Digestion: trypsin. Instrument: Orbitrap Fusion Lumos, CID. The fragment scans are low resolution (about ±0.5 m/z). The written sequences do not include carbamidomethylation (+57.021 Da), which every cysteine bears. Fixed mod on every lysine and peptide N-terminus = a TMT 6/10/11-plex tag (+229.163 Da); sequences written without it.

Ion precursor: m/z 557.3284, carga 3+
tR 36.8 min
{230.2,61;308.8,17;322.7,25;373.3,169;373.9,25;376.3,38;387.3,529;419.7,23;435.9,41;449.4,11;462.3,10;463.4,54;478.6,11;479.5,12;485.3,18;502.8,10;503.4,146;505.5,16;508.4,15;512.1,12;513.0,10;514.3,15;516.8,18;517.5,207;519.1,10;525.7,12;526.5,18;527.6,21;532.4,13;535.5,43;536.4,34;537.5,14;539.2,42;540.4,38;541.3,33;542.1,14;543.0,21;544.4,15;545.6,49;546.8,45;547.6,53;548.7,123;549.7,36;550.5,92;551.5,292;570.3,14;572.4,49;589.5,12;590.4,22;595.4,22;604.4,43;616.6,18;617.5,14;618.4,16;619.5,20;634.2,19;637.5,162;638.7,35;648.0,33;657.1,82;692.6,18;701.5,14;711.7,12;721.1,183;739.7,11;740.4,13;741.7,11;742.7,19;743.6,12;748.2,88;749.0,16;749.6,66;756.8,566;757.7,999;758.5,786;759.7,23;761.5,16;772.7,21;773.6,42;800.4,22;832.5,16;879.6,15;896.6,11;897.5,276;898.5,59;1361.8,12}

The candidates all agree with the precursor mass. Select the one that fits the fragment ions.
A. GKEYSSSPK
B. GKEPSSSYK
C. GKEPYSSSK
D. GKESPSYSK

C fits best. The b and y ion matches total 9 for A, 12 for B, 15 for C and 11 for D.

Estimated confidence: 99%
What each peak is: b3++ at 387.3 | prec-H2O+++ at 551.5 | y6+ at 897.5 | b5++ at 517.5 | y4+ at 637.5 | y3+ at 550.5 | y6+ isotope at 898.5 | y2+ at 463.4 | b7++ at 604.4 | b3+ at 773.6 | b4++ at 435.9 | y1+ at 376.3 | b8++ at 648.0 | b2++ at 322.7 | b7-H2O++ at 595.4 | y5+ at 800.4 | y4-H2O+ at 619.5